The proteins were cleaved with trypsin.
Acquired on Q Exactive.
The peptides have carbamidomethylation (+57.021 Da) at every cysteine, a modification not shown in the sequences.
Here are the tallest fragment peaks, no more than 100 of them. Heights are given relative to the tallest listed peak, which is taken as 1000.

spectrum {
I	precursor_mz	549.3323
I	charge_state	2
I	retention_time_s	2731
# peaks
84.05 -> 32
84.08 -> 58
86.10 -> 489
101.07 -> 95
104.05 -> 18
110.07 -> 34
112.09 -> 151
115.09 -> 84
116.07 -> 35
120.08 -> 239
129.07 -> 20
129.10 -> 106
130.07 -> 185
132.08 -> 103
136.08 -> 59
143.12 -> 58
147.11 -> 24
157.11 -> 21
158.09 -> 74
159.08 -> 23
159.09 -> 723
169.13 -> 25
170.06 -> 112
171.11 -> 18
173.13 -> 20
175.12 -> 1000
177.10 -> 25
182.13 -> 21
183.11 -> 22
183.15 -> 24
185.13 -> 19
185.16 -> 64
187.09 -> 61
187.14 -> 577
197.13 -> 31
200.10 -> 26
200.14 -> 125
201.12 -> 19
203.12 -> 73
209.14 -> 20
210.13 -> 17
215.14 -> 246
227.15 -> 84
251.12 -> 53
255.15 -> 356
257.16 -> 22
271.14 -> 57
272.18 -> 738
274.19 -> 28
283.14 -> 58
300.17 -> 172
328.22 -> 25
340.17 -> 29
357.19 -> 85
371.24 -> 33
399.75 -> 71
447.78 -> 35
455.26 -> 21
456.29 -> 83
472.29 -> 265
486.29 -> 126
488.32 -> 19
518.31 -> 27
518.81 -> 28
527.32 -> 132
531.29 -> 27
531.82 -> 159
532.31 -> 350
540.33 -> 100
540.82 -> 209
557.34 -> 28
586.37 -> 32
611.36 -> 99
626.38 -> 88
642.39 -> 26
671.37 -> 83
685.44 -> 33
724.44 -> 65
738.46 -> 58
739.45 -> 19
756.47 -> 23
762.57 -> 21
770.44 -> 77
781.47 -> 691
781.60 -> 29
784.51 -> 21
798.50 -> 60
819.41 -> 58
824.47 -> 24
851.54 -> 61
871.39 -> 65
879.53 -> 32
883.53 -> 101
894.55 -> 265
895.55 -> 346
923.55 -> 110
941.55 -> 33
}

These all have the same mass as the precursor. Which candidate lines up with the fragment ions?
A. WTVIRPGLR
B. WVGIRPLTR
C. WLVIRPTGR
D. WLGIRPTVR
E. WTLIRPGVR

Answer D: WLGIRPTVR. Looking at matched b and y ions, we get 3 for A, 3 for B, 6 for C, 12 for D and 5 for E.

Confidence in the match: very high, 99%
Identified fragments: 86.10: imm L/I, 112.09: imm R-NH3, 143.12: internal LG-CO, 157.11: y1-H2O, 158.09: y1-NH3, 159.09: imm W, 171.11: internal LG, 173.13: internal TV-CO, 175.12: y1, 183.11: internal TV-H2O, 201.12: internal TV, 257.16: y2-NH3, 272.18: a2, 274.19: y2, 300.17: b2, 357.19: b3, 371.24: y6(2+), 399.75: y7(2+), 447.78: y8-NH3(2+), 455.26: y4-NH3, 456.29: y8(2+), 472.29: y4, 540.33: parent-H2O(2+), 540.82: parent-NH3(2+), 611.36: y5-NH3, 626.38: b5, 724.44: y6-NH3, 781.47: y7-NH3, 798.50: y7, 824.47: b7, 894.55: y8-NH3, 895.55: a8, 923.55: b8
Probably mixed in: TIIVNAPIEK [z=2] - 147.11: y1, 215.14: b2, 328.22: b3, 486.29: y4, 671.37: y6, 770.44: y7